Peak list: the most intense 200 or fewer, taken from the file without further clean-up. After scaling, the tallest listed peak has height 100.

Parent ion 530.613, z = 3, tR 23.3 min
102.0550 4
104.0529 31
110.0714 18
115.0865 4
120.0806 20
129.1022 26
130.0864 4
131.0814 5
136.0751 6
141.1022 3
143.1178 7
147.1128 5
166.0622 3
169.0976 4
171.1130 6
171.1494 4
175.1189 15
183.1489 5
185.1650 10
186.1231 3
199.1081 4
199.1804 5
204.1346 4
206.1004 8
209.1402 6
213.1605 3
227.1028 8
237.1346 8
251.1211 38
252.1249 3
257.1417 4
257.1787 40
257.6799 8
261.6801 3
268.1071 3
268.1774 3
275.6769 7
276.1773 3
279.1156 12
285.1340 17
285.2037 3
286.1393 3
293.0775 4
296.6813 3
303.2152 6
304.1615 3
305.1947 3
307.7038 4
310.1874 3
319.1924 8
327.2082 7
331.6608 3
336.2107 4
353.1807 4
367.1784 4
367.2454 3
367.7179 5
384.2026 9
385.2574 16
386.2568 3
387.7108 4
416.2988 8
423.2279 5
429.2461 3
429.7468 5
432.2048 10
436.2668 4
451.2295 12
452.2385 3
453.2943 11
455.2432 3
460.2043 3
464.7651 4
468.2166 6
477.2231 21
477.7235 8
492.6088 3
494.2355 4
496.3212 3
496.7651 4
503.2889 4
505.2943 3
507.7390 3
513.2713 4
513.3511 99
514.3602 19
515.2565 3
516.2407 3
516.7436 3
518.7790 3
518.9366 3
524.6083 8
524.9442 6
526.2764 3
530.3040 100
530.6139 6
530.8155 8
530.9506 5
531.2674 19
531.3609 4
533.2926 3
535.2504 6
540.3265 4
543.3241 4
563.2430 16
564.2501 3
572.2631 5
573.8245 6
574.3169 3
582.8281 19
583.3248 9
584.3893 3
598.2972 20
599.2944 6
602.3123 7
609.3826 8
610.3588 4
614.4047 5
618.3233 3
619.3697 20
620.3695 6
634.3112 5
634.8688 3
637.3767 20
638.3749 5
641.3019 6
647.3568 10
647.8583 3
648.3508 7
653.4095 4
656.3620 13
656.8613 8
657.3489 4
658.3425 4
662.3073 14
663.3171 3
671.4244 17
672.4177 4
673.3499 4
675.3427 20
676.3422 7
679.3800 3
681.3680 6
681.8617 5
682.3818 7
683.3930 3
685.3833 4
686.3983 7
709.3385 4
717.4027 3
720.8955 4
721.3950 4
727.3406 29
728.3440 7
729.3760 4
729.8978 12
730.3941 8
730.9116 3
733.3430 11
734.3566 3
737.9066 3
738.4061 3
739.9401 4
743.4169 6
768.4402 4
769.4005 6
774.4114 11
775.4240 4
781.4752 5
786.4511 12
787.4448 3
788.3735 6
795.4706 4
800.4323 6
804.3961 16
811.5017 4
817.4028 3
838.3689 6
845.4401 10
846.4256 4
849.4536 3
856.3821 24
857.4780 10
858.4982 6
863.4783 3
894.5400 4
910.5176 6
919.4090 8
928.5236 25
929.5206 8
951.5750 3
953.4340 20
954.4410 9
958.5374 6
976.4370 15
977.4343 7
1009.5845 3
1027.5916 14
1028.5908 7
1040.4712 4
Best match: MFFHVAADGTPIRK
Match confidence: 0.99
Runners-up: none in contention
Modified residues: none | Theoretical neutral mass: 1588.8184 Da | Matched intensity: 47% | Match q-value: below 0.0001 | Source protein: N-acylglucosamine 2-epimerase (Amuc_1947, B2UNP4) | Residues: 101-114 | Organism: Akkermansia muciniphila | Neutral mass: 1588.817 Da
Explained peaks:
104.0529,imm M
110.0714,imm H
120.0806,imm F
129.1022,y(1)-H2O
130.0864,y(1)-NH3
143.1178,internal VA-CO
147.1128,y(1)
171.1130,internal VA
199.1081,internal TP
209.1402,internal HV-CO
237.1346,internal HV
251.1211,a(2)
252.1249,a(2) M+1
257.1417,internal FH-CO
257.1787,y(4)²⁺
257.6799,y(4)²⁺ M+1
279.1156,b(2)
285.1340,internal FH
285.2037,y(2)-H2O
286.1393,internal FH M+1
303.2152,y(2)
307.7038,y(5)²⁺
327.2082,y(6)-H2O²⁺
331.6608,b(5)²⁺
336.2107,y(6)²⁺
367.1784,b(6)²⁺
367.2454,internal PIR
384.2026,internal FHV
416.2988,y(3)
429.2461,y(8)²⁺
432.2048,internal FFH
455.2432,internal FHVA
460.2043,b(8)²⁺
464.7651,y(9)²⁺
496.3212,y(4)-NH3
505.2943,y(10)-H2O²⁺
513.3511,y(4)
524.6083,prec-H2O³⁺
524.9442,prec-H2O³⁺ M+1
530.6139,prec³⁺
530.9506,prec³⁺ M+1
535.2504,a(4)
563.2430,b(4)
564.2501,b(4) M+1
573.8245,y(11)-H2O²⁺
574.3169,y(11)-NH3²⁺
582.8281,y(11)²⁺
583.3248,y(11)²⁺ M+1
614.4047,y(5)
647.3568,y(12)-H2O²⁺
647.8583,y(12)-H2O²⁺ M+1
653.4095,y(6)-H2O
656.3620,y(12)²⁺
656.8613,y(12)²⁺ M+1
662.3073,b(5)
671.4244,y(6)
720.8955,y(13)-H2O²⁺
721.3950,y(13)-H2O²⁺ M+1
729.8978,y(13)²⁺
730.3941,y(13)²⁺ M+1
733.3430,b(6)
768.4402,y(7)-H2O
786.4511,y(7)
804.3961,b(7)
857.4780,y(8)
910.5176,y(9)-H2O
919.4090,b(8)
928.5236,y(9)
929.5206,y(9) M+1
976.4370,b(9)
977.4343,b(9) M+1
1009.5845,y(10)-H2O
1027.5916,y(10)
1028.5908,y(10) M+1

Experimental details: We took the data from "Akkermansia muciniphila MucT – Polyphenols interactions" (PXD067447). The sample material stems from Akkermansia muciniphila ATCC BAA-835. Proteins were subjected to digestion with trypsin. Instrument used: Orbitrap Exploris 480. Fragmentation used: HCD.